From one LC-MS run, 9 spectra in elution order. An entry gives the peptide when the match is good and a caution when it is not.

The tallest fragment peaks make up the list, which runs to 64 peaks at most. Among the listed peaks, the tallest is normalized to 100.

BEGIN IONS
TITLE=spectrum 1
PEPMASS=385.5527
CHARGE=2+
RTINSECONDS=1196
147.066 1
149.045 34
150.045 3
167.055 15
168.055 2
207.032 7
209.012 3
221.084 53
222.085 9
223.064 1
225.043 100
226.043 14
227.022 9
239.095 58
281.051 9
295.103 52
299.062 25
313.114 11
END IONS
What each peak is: none made
Best candidate: unassigned

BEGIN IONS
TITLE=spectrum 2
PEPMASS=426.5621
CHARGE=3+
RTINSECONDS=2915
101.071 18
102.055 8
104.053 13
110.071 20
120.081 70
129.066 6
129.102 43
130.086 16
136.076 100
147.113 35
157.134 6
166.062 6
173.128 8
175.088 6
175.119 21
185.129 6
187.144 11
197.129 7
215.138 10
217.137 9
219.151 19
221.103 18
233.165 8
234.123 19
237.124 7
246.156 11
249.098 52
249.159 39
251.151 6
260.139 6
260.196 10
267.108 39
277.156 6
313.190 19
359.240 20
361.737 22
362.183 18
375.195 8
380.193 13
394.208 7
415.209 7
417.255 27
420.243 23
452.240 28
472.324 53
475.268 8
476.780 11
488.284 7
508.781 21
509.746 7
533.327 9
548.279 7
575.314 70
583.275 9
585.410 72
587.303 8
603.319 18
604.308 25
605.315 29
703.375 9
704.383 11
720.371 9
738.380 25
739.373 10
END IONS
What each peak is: none made
Best candidate: unidentified

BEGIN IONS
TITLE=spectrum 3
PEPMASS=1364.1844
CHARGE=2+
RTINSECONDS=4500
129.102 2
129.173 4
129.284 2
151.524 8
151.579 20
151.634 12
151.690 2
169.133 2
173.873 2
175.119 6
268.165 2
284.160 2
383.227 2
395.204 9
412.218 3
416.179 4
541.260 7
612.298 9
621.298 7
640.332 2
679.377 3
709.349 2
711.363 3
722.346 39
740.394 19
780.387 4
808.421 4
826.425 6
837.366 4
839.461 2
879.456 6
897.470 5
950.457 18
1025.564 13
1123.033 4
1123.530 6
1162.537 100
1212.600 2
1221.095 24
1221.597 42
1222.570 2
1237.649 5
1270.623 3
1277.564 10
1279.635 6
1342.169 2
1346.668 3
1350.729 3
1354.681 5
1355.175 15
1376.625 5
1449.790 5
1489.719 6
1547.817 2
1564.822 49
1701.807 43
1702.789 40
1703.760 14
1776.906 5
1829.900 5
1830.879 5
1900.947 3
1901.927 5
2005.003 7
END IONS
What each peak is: none made
Best candidate: unidentified

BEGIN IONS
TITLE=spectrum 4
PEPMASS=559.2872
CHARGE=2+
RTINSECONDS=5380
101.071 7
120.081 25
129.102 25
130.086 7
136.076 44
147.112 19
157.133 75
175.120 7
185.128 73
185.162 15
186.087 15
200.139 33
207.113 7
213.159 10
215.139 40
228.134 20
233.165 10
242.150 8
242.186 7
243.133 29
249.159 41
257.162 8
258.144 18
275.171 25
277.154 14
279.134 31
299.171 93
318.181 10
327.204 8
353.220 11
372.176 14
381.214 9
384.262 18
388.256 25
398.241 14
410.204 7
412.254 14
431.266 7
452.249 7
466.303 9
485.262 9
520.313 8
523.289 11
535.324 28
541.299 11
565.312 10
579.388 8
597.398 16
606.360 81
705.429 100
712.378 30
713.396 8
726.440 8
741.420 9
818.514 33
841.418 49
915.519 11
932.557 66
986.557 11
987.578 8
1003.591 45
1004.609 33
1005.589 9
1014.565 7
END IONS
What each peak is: none made
Best candidate: not identified
Part of the spectrum fits: IANLVAFLQK (2+), giving y1 147.112, b2 185.128, y2 275.171, b3 299.171, y3 388.256, b4 412.254, y4 535.324, y5 606.360, y6 705.429, y7 818.514, y8 932.557, y9 1003.591

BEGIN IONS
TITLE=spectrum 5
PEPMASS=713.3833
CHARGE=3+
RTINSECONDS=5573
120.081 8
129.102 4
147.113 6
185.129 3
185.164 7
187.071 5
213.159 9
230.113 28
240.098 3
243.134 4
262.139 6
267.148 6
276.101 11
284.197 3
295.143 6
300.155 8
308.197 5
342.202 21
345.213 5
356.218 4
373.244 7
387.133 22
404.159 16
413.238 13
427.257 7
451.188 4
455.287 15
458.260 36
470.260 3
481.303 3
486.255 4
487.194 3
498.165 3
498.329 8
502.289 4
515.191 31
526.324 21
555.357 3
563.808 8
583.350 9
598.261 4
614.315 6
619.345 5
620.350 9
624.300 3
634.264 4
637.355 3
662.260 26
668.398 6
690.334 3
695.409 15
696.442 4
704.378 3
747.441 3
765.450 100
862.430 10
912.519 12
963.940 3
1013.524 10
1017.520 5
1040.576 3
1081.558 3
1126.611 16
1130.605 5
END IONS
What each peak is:
m/z 129.102: y1-H2O
m/z 147.113: y1
m/z 243.134: b2
m/z 284.197: LVA internal
m/z 356.218: b3
m/z 455.287: b4
m/z 498.329: a5
m/z 526.324: b5
m/z 614.315: b11-H2O++
m/z 747.441: y7-H2O
m/z 1130.605: b10
Best candidate: EILVAYNGNRDQASIHIPK 0.40

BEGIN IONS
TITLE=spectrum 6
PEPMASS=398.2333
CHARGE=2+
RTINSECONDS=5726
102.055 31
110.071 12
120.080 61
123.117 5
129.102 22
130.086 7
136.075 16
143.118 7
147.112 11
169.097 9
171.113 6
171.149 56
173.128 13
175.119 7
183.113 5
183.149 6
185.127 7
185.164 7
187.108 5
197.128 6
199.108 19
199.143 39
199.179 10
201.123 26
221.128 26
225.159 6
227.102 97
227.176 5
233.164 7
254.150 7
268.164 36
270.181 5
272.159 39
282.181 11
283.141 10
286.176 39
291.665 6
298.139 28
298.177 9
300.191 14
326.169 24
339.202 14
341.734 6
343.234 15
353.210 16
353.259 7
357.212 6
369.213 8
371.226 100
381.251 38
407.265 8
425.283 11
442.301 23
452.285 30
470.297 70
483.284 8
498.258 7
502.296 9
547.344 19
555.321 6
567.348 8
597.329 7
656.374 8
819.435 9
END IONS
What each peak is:
m/z 129.102: y1-H2O
m/z 130.086: y1-NH3
m/z 136.075: imm Y
m/z 147.112: y1
m/z 173.128: a2
m/z 183.113: b2-H2O
m/z 201.123: b2
m/z 282.181: b3-H2O
m/z 298.177: y5++
m/z 300.191: b3
m/z 339.202: y6-NH3++
m/z 369.213: b4-H2O
Best candidate: TVVSYVK 0.15; TFTISVK 0.10
Different peptides fit this precursor.

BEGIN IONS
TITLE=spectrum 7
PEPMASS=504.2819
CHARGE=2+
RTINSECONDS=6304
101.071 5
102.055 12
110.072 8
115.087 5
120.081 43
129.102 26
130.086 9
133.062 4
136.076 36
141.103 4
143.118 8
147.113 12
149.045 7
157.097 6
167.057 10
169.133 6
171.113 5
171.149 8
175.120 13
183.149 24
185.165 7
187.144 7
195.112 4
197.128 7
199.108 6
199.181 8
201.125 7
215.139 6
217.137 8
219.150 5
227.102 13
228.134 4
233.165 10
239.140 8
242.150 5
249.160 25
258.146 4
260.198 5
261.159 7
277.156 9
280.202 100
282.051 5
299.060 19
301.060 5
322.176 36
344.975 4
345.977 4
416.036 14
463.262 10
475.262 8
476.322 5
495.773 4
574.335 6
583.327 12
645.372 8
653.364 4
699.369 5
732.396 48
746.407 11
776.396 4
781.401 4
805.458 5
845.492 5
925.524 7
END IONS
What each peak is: none made
Best candidate: not identified

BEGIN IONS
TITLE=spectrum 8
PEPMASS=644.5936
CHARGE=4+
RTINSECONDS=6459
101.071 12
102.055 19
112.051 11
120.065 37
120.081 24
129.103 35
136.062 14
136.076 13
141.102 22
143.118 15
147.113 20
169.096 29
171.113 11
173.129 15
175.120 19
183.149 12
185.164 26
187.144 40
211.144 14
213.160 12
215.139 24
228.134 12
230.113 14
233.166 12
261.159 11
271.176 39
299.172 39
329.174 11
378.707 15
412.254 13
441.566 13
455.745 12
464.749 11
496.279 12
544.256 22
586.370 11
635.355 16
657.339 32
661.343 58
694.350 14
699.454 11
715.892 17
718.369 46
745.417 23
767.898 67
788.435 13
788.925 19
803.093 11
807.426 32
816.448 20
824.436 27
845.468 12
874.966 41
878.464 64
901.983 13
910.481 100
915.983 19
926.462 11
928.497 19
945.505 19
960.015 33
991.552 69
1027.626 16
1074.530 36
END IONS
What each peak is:
m/z 101.071: imm Q
m/z 102.055: imm E
m/z 120.081: imm F
m/z 141.102: a2
m/z 143.118: VA-CO internal
m/z 169.096: b2
m/z 171.113: VA internal
m/z 175.120: y1
m/z 185.164: IV-CO internal
m/z 187.144: TI-CO internal
m/z 213.160: IV internal
m/z 215.139: TI internal
m/z 228.134: NI internal
m/z 544.256: b6
m/z 657.339: b7
m/z 661.343: y11++
m/z 718.369: y12++
m/z 767.898: y13++
m/z 803.093: y22+++
m/z 824.436: y14++
m/z 874.966: y15++
m/z 878.464: b17-H2O++
m/z 901.983: y16-NH3++
m/z 910.481: y16++
m/z 928.497: b10
m/z 960.015: y17++
Best candidate: PAFGGNIVATIVNPEHRPQMATVR 0.90
Likely also present: AGGIIAIM(+15.99)SELAK (2+), giving y1 147.113, b4 299.172, b5 412.254, y7 807.426, y9 991.552

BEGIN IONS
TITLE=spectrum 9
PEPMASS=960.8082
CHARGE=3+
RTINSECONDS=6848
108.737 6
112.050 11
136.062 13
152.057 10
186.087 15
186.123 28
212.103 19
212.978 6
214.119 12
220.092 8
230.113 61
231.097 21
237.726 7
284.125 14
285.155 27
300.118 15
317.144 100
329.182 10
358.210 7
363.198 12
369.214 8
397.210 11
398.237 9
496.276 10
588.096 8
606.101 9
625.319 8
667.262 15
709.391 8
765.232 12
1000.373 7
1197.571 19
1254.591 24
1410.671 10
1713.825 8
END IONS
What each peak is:
m/z 186.087: b2
m/z 214.119: GVG internal
m/z 285.155: b3
m/z 329.182: ITGG internal
m/z 363.198: y3
m/z 398.237: b4
m/z 709.391: b8-NH3
m/z 1197.571: y11
m/z 1254.591: y12
m/z 1410.671: y14
Best candidate: ANVIITGGAEAAVSESGVGGFNSMNALSTR 0.60

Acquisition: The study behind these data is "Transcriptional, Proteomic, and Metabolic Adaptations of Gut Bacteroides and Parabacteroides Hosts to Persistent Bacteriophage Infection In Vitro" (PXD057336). Peptides were produced with trypsin as the protease. Measured on Orbitrap Exploris 480 (HCD).